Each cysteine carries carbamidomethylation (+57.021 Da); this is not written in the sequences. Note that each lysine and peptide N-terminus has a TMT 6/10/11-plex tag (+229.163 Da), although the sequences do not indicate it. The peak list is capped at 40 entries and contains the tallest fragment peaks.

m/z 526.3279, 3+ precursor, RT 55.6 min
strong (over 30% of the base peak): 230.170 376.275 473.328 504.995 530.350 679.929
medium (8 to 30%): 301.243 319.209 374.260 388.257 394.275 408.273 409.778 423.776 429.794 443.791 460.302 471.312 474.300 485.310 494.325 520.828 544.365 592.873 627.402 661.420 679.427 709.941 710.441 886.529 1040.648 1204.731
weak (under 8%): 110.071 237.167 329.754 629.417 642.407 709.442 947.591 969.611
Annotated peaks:
376.275  y1 +K
473.328  y2 +P
237.167  y2^2
544.365  y3 +A
408.273  b3^2 +VKE
443.791  b4^2 +A
627.402  y4-CH4SO
969.611  b5-CH4SO
1040.648  b6-CH4SO
301.243  a1
504.995  prec-CH4SO^3
230.170  whole tag
Rank 1: VKEAM[Oxidation]APK, 99%
Modifications: oxidation on M5
Elemental formula: C62[13C]12H128N13[15N]3O18S
Intensity explained: 44%
From protein: Beta-casein (CSN2, P02666)
Position in protein: 113-120
Residues the ladder does not order: V1-E3

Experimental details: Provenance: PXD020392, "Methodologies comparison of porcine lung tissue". Sample from Sus scrofa domesticus. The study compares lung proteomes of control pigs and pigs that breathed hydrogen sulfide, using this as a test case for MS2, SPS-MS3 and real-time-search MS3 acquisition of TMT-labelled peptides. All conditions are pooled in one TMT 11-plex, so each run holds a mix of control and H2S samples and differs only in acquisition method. Sample details: material: lung tissue; tmt mix: control and hydrogen sulfide inhalation lung samples; fraction: fraction 4. Enzyme used for proteolysis: trypsin. Data were collected with HCD fragmentation on Orbitrap Fusion Lumos.